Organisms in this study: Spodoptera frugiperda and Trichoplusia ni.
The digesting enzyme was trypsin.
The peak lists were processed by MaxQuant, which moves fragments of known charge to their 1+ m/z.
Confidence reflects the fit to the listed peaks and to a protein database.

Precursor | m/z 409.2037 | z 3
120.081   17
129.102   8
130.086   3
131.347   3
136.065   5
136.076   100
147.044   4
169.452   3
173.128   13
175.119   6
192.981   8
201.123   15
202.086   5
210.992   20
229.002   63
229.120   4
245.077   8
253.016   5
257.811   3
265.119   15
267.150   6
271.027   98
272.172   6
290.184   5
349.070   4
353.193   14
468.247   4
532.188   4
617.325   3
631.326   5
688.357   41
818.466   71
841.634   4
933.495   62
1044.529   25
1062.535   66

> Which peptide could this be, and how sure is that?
{"YEDLGGYRPR": "very high"}

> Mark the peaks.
[(136.076, "Y immonium"), (818.466, "y7"), (1062.535, "y9"), (933.495, "y8"), (688.357, "y6-NH3"), (1044.529, "y9-H2O"), (265.119, "a2"), (201.123, "int DL-CO"), (353.193, "y6++"), (245.077, "int ED"), (175.119, "y1"), (272.172, "y2"), (631.326, "y5-NH3"), (229.120, "int DL")]

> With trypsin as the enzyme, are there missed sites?
None were missed.

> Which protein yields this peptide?
Stress-activated map kinase-interacting protein 1 (LOC113494528, A0A7E5VK86, Trichoplusia ni), residues 106 to 115.